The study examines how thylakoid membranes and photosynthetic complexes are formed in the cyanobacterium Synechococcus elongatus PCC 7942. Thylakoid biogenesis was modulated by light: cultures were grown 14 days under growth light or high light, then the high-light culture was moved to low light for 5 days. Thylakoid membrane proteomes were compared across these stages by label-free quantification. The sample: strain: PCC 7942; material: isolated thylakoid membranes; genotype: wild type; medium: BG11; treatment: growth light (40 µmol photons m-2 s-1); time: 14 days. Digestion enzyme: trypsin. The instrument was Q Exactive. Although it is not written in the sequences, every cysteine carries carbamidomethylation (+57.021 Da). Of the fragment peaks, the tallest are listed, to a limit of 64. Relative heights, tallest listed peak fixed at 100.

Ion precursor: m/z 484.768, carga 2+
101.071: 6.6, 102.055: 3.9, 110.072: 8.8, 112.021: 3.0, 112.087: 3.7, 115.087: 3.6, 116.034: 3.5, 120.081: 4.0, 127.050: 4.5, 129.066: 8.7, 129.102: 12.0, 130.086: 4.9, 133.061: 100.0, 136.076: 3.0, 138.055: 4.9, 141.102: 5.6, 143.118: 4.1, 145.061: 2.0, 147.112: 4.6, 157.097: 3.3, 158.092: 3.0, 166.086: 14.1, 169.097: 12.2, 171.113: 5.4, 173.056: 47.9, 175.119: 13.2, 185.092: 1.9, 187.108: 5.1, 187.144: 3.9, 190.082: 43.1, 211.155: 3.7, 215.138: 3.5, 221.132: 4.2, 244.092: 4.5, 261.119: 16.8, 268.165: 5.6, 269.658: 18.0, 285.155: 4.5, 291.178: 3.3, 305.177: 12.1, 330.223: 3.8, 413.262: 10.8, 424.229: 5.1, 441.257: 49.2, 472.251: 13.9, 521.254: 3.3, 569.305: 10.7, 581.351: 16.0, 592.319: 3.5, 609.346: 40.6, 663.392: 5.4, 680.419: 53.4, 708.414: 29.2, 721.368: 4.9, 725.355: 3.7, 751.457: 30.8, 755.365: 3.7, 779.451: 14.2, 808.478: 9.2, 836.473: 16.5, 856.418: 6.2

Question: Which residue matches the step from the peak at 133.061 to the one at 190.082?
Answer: A gap of 57.021 fits glycine (G), residue mass 57.021.

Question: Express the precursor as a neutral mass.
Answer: The calculation (m/z − 1.00728) × 2 returns 967.521 Da.

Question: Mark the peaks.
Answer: 133.061 (y1 +N); 190.082 (y2 +G); 261.119 (y3 +A); 441.257 (b4); 269.658 (b5++ +P); 609.346 (b6 +A); 305.177 (b6++); 708.414 (b7 +V); 779.451 (b8 +A); 836.473 (b9 +G); 116.034 (y1-NH3); 173.056 (y2-NH3); 244.092 (y3-NH3); 424.229 (b4-NH3); 592.319 (b6-NH3); 413.262 (a4); 581.351 (a6); 680.419 (a7); 751.457 (a8); 808.478 (a9); 129.066 (internal AG); 129.102 (internal VG-CO); 141.102 (internal PA-CO); 143.118 (internal AV-CO); 157.097 (internal VG); 169.097 (internal PA); 171.113 (internal AV); 268.165 (internal PAV); 285.155 (internal VGQ); 101.071 (Imm-Q); 112.087 (Imm-R-NH3)

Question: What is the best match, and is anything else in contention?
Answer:
1. RVGQPAVAGN, 0.99